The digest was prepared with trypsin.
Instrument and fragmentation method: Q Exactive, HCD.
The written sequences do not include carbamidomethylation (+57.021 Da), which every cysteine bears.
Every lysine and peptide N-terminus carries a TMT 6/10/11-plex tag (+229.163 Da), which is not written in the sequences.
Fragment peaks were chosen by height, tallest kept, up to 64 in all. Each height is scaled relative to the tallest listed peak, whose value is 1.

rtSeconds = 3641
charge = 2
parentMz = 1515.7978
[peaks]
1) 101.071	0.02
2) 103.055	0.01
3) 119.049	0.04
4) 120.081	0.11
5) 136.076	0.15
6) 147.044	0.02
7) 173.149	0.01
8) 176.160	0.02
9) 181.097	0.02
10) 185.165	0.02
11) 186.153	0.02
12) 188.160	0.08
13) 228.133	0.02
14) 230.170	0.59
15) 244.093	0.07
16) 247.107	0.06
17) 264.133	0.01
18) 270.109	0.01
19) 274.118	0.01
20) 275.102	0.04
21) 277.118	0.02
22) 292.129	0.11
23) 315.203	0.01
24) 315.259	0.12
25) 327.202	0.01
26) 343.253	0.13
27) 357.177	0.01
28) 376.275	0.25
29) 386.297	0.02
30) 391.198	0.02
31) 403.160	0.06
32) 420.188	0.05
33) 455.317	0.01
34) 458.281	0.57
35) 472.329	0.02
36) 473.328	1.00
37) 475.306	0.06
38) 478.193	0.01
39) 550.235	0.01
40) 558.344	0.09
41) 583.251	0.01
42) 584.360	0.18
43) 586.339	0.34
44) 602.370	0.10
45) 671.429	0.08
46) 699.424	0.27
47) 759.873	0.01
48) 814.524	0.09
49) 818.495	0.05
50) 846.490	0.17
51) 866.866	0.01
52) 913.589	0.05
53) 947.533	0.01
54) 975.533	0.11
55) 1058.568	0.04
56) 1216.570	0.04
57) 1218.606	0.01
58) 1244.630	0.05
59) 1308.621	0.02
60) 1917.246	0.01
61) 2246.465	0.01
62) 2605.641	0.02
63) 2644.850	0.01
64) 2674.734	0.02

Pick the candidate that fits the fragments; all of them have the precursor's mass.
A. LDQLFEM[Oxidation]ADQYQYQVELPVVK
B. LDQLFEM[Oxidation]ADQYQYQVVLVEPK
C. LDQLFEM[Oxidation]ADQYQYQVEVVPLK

B fits best.

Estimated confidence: very high
Matched peaks:
immonium Q 101.071
immonium F 120.081
immonium Y 136.076
internal QV 228.133
tag ion 230.170
internal DQ 244.093
internal QY-CO 264.133
internal FE 277.118
internal QY 292.129
a1 315.259
internal QVV 327.202
b1 343.253
internal DQL 357.177
y1 376.275
internal YQV 391.198
internal QYQ 420.188
y2-H2O 455.317
b2 458.281
y2 473.328
internal ADQY 478.193
a3 558.344
internal QYQY 583.251
y3-H2O 584.360
b3 586.339
y3 602.370
a4 671.429
b4 699.424
y5 814.524
a5 818.495
b5 846.490
y6 913.589
a6 947.533
b6 975.533
b7-CH4SO 1058.568
b9-CH4SO 1244.630
b9 1308.621